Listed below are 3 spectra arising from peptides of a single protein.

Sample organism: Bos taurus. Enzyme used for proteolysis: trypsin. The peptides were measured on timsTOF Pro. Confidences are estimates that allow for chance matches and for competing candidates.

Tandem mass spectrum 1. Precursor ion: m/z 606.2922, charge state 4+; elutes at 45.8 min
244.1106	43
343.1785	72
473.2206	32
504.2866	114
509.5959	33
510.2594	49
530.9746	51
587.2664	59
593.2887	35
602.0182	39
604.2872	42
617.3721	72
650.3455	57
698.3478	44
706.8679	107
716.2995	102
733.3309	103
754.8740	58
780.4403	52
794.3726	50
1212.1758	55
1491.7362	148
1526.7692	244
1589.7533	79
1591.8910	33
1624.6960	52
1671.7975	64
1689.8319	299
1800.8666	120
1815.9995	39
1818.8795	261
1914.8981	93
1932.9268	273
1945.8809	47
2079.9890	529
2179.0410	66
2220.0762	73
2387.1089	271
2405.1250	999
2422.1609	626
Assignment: WGVFNEYNNDQKFYLSNKR
Confidence in the match: 99%
Fragment matches:
  244.1106 b2
  343.1785 b3
  504.2866 y4
  509.5959 y12^3
  587.2664 b5-NH3
  604.2872 b5
  617.3721 y5
  698.3478 y11-NH3^2
  706.8679 y11^2
  716.2995 b6-NH3
  733.3309 b6
  780.4403 y6
  1526.7692 y12
  1689.8319 y13
  1800.8666 y14-H2O
  1818.8795 y14
  1914.8981 y15-H2O
  1932.9268 y15
  2079.9890 y16
  2179.0410 y17
  2422.1609 prec

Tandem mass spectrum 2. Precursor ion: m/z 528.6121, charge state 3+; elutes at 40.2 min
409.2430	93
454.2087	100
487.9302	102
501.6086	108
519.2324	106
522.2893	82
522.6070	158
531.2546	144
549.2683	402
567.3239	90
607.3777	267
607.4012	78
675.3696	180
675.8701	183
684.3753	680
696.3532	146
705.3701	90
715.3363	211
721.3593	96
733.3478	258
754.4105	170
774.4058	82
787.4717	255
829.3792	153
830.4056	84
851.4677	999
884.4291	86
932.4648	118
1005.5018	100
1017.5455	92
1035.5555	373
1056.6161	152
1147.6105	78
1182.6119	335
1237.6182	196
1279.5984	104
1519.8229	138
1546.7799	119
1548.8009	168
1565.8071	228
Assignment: DTGKFPSPM[+15.9949]VVYVK
Confidence in the match: 99%
Fragment matches:
  409.2430 y3
  522.6070 prec-H2O^3
  531.2546 b5-H2O
  549.2683 b5
  607.3777 y5
  675.3696 y12-H2O^2
  675.8701 y12-NH3^2
  684.3753 y12^2
  715.3363 b7-H2O
  733.3478 b7
  754.4105 y6
  787.4717 y7-CH4SO
  830.4056 b8
  851.4677 y7
  1017.5455 y9-H2O
  1035.5555 y9
  1182.6119 y10

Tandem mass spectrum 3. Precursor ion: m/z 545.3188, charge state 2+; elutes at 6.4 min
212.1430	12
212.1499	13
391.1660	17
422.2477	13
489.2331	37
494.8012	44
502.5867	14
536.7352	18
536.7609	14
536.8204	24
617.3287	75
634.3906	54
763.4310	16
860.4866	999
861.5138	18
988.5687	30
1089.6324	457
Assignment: TKPEYVKPK
Confidence in the match: 99%
Fragment matches:
  212.1430 b2-H2O
  489.2331 int. PEYV
  494.8012 y8^2
  617.3287 int. PEYVK
  634.3906 y5
  763.4310 y6
  860.4866 y7
  988.5687 y8
  1089.6324 prec

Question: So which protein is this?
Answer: Calcium-activated chloride channel regulator 1 (CLCA1, F1MGZ5).

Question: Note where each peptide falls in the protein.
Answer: TKPEYVKPK (87-95), WGVFNEYNNDQKFYLSNKR (163-181), DTGKFPSPMVVYVK (600-613).

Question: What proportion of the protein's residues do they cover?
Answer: Sequence coverage is 5% (42 of 909 residues).